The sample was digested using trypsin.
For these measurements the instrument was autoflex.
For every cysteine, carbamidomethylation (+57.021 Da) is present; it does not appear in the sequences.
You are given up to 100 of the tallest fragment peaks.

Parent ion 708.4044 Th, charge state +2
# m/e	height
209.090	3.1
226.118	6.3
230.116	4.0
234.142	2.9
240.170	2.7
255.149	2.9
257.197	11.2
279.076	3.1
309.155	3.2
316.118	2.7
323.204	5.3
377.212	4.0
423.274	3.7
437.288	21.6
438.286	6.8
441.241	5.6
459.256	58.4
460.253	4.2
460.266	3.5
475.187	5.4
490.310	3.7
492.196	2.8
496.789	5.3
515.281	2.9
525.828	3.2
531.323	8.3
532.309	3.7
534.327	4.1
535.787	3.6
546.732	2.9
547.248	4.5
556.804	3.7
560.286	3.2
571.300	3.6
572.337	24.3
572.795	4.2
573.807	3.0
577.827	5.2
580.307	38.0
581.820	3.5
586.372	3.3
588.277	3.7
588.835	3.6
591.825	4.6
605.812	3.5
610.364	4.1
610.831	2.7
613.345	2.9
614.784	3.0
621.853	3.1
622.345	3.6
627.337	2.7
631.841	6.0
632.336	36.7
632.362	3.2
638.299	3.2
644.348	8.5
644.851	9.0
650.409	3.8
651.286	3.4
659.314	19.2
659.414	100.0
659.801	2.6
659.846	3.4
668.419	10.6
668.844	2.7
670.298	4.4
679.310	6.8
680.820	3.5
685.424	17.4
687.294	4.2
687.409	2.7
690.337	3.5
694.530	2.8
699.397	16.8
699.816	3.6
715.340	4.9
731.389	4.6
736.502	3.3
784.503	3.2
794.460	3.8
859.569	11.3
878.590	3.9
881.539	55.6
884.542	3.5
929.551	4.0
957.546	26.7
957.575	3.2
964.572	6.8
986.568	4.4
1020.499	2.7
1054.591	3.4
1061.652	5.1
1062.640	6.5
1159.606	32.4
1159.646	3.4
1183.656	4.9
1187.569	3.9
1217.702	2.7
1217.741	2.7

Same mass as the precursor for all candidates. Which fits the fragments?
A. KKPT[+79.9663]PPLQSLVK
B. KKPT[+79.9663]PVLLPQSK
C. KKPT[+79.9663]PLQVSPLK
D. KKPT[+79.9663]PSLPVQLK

Choose B, KKPT[+79.9663]PVLLPQSK. Count of matched b and y ions: 6 for A, 14 for B, 6 for C and 6 for D.

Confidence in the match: 0.99
Assigned peaks: 226.118 = int. PQ, 234.142 = y2, 240.170 = b2-NH3, 257.197 = b2, 437.288 = b4-H3PO4, 441.241 = y4-H2O, 459.256 = y4, 531.323 = y10-H3PO4++, 534.327 = b5-H3PO4, 571.300 = y10-H2O++, 572.337 = y5, 580.307 = y10++, 586.372 = b11-H3PO4++, 588.277 = int. PT[+79.9663]PVL, 591.825 = b10++, 644.348 = y11++, 644.851 = y11++ 13C, 659.414 = parent-H3PO4++, 685.424 = y6, 699.397 = parent-H2O++, 731.389 = b6, 784.503 = y7, 859.569 = b8-H3PO4, 881.539 = y8, 929.551 = a8, 957.546 = b8, 964.572 = y9-H3PO4, 1054.591 = b9, 1061.652 = y10-H3PO4, 1159.606 = y10